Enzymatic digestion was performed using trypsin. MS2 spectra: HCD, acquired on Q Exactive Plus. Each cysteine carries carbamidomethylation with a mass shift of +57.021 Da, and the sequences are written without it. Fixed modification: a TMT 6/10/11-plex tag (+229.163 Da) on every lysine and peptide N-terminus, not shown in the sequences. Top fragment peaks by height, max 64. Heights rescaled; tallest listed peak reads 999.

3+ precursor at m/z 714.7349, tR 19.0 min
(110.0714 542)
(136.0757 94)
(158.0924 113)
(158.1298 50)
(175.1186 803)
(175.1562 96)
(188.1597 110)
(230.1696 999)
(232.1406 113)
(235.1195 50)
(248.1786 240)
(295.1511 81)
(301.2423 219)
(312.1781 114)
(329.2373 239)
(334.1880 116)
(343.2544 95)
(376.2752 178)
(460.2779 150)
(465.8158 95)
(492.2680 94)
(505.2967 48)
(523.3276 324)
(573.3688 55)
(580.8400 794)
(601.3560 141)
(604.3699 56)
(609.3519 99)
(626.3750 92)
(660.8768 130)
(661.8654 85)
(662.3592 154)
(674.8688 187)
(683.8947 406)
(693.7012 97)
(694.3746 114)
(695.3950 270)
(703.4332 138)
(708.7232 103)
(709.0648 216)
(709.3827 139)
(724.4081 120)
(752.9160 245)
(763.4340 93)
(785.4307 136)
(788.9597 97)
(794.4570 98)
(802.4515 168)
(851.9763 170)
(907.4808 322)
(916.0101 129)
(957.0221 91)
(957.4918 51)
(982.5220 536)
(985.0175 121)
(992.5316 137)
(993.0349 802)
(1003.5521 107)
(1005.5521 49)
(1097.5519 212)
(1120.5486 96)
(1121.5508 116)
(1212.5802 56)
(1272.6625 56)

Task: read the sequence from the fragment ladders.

For precursor m/z 714.7349 and charge 3+: neutral mass 2141.183 Da.

The y-ion series, read from the C-terminus, with a start of 19.018 (water plus a proton):
y1 175.1186: +156.1008 = R
y2 312.1781: +137.0595 = H
y? 695.3950: +383.2169 = a stretch that the mass alone does not identify
y? 794.4570: +99.0620 = V
y? 982.5220: +188.0650 = perhaps G + M, or S + T (order unknown)
y? 1097.5519: +115.0299 = D
y? 1212.5802: +115.0283 = D
MH+ - last y ion: 929.61 = a stretch that the mass alone does not identify

b series, read from the N-terminus, starting from a proton (1.007):
b1 329.2373: +328.2300 = V with the terminal +229.16
b2 460.2779: +131.0406 = M
b3 573.3688: +113.0909 = L/I

The complement of y 1212.5802 lies 357.25 from b 573.3688: K(+229.16)

That gives VMLKDD[gap 188.0650]V[gap 383.2169]HR; these steps do not settle the rest. Read L as L or I.

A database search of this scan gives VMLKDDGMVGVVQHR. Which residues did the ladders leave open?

188.0650 Da is GM, whose residues add up to 188.062.
383.2169 Da is GVVQ, whose residues add up to 383.217.
Peptide mass: 2141.185 Da (calculated).

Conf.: 99%
Labelled peaks: immonium H (110.0714); y1-NH3 (158.0924); y1 (175.1186); cleaved tag (230.1696); y2-NH3 (295.1511); a1 (301.2423); y2 (312.1781); b1 (329.2373); b2 (460.2779); b4++ (465.8158); b5++ (523.3276); b3 (573.3688); b6++ (580.8400); b7++ (609.3519); b8++ (674.8688); y6 (695.3950); prec-H2O+++ (708.7232); prec-NH3+++ (709.0648); b9++ (724.4081); b10++ (752.9160); y12++ (785.4307); y7 (794.4570); b11++ (802.4515); b12++ (851.9763); y14++ (907.4808); b13++ (916.0101); y9 (982.5220); y10 (1097.5519); y11 (1212.5802)